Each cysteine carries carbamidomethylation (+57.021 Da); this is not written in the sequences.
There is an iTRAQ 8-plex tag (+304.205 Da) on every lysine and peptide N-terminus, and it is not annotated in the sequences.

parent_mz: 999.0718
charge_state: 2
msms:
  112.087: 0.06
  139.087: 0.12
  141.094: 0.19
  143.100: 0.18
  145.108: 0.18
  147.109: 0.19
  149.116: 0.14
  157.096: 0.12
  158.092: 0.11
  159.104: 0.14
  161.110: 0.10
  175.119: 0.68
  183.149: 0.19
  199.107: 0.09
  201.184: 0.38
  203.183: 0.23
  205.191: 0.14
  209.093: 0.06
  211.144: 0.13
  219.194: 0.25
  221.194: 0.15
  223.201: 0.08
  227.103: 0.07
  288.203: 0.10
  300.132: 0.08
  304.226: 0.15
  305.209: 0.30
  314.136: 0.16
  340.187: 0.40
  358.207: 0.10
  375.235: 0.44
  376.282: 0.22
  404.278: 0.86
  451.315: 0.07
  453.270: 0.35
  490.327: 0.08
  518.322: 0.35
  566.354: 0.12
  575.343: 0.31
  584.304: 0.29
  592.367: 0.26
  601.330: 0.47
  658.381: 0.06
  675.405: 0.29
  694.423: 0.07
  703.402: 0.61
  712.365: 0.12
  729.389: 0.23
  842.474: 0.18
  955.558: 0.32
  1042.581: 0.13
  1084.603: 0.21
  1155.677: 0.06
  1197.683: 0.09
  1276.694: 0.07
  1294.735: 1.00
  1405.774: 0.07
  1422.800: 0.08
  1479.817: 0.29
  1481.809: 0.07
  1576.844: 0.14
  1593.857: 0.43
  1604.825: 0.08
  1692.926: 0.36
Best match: VNGQPIELIQPESLR, 99%
Calculated mass: 1996.1260 Da
Error: +1.5 ppm
Backbone bonds with an ion: 13 of 14
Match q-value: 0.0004
Observed mass: 1996.129 Da
Peak annotations: immonium R-17 = 112.087, y1-17 = 158.092, y1 = 175.119, internal PI-28 = 183.149, internal PE-28 = 199.107, internal PE-18 = 209.093, internal PI = 211.144, internal PE = 227.103, y2 = 288.203, internal NGQ = 300.132, internal PES = 314.136, internal PIE = 340.187, y3-17 = 358.207, y3 = 375.235, a1 = 376.282, b1 = 404.278, internal PIEL = 453.270, a2 = 490.327, b2 = 518.322, internal PIELI = 566.354, b3 = 575.343, y5-17 = 584.304, y5 = 601.330, a4 = 675.405, b4 = 703.402, y6-17 = 712.365, y6 = 729.389, y7 = 842.474, y8 = 955.558, b7 = 1042.581, y9 = 1084.603, b8 = 1155.677, y10 = 1197.683, y11 = 1294.735, y12-17 = 1405.774, y12 = 1422.800, y13 = 1479.817, y14-17 = 1576.844, y14 = 1593.857

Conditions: organism=Phaeodactylum tricornutum. Experimental condition: material: cells. The proteins had been digested by trypsin. Data were collected on LTQ Orbitrap Velos.